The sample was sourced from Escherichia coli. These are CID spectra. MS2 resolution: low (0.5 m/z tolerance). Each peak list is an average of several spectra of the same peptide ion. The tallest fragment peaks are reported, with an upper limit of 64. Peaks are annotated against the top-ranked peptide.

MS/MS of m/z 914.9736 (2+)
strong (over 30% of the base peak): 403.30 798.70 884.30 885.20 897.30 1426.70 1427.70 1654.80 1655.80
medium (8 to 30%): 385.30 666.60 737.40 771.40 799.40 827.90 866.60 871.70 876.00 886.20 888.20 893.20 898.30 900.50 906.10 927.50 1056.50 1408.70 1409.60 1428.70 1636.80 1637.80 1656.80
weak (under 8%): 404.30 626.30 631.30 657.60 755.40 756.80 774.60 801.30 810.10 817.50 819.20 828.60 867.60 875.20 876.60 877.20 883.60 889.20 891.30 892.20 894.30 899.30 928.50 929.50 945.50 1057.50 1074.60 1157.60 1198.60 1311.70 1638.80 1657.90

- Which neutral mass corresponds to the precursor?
  1827.933 Da, obtained as 2 × (m/z − 1.00728).

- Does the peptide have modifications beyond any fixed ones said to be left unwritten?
  The answer is no.

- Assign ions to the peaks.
  403.30 (y_3+), 631.30 (y_5+), 888.20 (y_7+), 945.50 (y_8+), 1074.60 (y_9+), 666.60 (y_11++), 774.60 (y_13++), 810.10 (y_14++), 626.30 (b_6+), 755.40 (b_7+), 884.30 (b_8+), 1198.60 (b_11+), 1311.70 (b_12+), 1426.70 (b_13+), 1654.80 (b_15+), 827.90 (b_15++), 385.30 (y_3-H2O+), 927.50 (y_8-H2O+), 1056.50 (y_9-H2O+), 737.40 (b_7-H2O+), 1408.70 (b_13-H2O+), 1636.80 (b_15-H2O+), 866.60 (y_15++ or b_8-H2O+), 906.10 (prec-H2O++), 404.30 (y_3+ isotope), 1409.60 (b_13-H2O+ isotope), 1427.70 (b_13+ isotope), 1655.80 (b_15+ isotope)

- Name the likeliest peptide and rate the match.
  PIASEKEEGTRLDLDR 99%

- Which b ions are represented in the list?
  b6, b7, b8, b11, b12, b13 and b15.

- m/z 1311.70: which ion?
  What appears at m/z 1311.70 is b_12+, namely the first 12 residues (PIASEKEEGTRL), charge 1+.

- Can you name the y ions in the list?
  y3, y5, y7, y8, y9, y11, y13 and y14.